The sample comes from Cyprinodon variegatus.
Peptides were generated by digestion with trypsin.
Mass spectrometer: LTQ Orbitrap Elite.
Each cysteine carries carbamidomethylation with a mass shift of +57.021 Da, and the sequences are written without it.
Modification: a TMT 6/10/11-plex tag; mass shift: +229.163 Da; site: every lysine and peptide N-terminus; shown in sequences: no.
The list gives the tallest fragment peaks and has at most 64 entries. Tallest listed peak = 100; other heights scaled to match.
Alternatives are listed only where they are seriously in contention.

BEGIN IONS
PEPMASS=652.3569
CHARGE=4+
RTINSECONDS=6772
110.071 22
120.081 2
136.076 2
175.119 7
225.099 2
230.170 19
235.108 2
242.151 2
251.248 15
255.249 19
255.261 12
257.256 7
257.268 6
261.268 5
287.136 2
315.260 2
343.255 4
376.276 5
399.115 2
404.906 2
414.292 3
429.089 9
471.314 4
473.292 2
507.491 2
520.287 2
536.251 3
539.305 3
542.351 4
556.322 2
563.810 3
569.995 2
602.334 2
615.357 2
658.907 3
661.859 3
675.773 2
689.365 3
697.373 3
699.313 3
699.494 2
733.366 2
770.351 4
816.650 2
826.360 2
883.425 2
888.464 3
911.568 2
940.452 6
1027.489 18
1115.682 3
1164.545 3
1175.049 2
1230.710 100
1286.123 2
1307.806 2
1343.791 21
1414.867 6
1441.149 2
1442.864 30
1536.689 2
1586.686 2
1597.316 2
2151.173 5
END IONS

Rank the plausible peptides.
IAGASEKDIVHSGLAYTMER [0.99]

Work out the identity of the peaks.
imm. H 110.071 | imm. Y 136.076 | y1 175.119 | int HS 225.099 | tag ion 230.170 | int AY 235.108 | int GLA 242.151 | y2-NH3 287.136 | a1 315.260 | b1 343.255 | b2 414.292 | b3 471.314 | int KD 473.292 | y4 536.251 | b4 542.351 | b12^3 556.322 | int EKD 602.334 | int SEKD 689.365 | y5 699.313 | y6 770.351 | y8 940.452 | y9 1027.489 | b7 1115.682 | y10 1164.545 | b8 1230.710 | b9 1343.791 | a10 1414.867 | b10 1442.864

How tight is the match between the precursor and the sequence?
The m/z calculates to 652.3558, so the error is +1.7 ppm.

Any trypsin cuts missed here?
1, on the C-terminal side of K7.

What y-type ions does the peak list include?
y1, y4, y5, y6, y8, y9 and y10.

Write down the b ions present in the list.
b1, b2, b3, b4, b7, b8, b9, b10 and b12.